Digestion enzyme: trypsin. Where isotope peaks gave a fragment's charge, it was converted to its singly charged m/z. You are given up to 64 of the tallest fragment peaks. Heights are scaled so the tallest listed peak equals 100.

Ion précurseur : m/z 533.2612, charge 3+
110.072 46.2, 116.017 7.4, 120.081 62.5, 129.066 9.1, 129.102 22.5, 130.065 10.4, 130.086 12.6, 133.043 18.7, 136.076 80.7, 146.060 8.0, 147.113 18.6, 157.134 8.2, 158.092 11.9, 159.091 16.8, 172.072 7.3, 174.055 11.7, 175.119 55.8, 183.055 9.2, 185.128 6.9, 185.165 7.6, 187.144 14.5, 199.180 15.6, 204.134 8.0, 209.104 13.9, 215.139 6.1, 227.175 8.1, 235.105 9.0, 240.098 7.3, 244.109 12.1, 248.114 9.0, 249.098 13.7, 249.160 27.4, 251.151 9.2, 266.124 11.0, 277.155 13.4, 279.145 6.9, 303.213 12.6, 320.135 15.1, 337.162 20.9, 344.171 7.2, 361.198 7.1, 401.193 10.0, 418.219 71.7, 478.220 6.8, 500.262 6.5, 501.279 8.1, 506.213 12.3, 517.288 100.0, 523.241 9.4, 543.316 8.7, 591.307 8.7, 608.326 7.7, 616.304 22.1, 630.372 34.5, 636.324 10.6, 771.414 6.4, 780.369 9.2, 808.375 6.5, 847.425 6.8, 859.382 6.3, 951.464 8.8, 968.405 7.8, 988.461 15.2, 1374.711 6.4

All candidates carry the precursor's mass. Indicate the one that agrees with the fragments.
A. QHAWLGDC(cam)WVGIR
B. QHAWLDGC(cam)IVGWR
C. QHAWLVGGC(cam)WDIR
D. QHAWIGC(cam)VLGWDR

Candidate B.

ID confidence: 0.99
Fragment matches: 110.07 is imm. H | 133.04 is imm. C(cam) | 158.09 is y1-NH3 | 159.09 is imm. W | 175.12 is y1 | 209.10 is int HA | 244.11 is int GW | 248.11 is b2-H2O | 249.10 is b2-NH3 | 266.12 is b2 | 320.14 is b3-NH3 | 337.16 is b3 | 344.17 is y2-NH3 | 361.20 is y2 | 401.19 is y3-NH3 | 418.22 is y3 | 500.26 is y4-NH3 | 506.21 is b4-NH3 | 517.29 is y4 | 523.24 is b4 | 608.33 is a5 | 630.37 is y5 | 636.32 is b5 | 808.38 is b7 | 847.43 is y7 | 968.41 is b8